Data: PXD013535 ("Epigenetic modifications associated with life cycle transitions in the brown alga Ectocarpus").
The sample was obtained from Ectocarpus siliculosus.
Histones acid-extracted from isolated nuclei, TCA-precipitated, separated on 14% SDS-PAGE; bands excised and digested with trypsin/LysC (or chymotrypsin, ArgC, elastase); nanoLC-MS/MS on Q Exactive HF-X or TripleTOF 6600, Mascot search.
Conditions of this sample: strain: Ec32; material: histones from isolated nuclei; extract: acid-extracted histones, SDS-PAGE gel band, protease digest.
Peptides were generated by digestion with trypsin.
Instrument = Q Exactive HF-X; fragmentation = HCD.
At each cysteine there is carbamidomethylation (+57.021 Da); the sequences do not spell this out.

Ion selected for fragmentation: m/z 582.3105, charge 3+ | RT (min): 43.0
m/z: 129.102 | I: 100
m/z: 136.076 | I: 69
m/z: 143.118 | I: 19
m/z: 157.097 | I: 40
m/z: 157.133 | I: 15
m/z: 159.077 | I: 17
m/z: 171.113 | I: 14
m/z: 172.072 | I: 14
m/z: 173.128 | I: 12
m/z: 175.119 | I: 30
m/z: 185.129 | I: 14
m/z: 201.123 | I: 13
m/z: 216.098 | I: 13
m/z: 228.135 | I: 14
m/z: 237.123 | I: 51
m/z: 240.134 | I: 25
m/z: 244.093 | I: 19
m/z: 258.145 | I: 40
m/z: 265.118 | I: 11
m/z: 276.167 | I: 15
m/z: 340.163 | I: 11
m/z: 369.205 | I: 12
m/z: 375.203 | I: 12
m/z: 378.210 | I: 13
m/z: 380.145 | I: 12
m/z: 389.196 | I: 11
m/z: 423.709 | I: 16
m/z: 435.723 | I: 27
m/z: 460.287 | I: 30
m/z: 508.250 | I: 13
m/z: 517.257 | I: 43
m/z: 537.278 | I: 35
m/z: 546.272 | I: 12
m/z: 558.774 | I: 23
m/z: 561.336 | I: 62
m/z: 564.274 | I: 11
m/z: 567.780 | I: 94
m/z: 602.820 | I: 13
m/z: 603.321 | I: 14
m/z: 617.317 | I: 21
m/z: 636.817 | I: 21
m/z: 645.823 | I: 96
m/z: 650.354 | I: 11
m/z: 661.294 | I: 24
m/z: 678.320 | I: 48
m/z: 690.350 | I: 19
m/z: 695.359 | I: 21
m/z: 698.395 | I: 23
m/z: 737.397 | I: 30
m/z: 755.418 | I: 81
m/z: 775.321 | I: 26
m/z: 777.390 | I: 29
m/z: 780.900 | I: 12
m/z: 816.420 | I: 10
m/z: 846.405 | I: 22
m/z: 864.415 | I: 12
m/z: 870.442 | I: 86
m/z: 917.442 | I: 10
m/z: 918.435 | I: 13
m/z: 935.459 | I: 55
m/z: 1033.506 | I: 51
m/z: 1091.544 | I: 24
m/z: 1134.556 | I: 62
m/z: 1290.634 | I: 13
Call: LANEIIDASKGSGNSIR
Estimated probability: 90%
PTMs: none | Elemental formula: C72H125N23O27 | Monoisotopic mass: 1743.9115 Da | Error: -1.1 ppm | Intensity explained: 13% | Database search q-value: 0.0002 | Protein: Ribosomal protein S7 (rps7, D1J726) | Measured neutral mass: 1743.910 Da | Order taken from the database: N3-I5, D7-K10, G11-I16
Identified fragments: y1 +R 175.12, y7 690.35, y11 1091.54, y11 2+ 546.27, y12 2+ +I 602.82, y15 2+ +NEI 780.90, y16 2+ +A 816.42, b2 +LA 185.13, y11-H2O 2+ 537.28, y13-H2O 2+ 650.35, b16-NH3 2+ 777.39, a2 157.13, y12 2+ 13C 603.32
Probable second peptide in the scan: KYSQGNVSAVGVTYDGHTALTR, charge 4, m/z 581.80; its peaks: y2 276.17, y4 460.29, y5 561.34, b5 564.27, b6 678.32, y6 698.40, y7 755.42, b8 864.42, y8 870.44, b9 935.46, y9 1033.51, y10 1134.56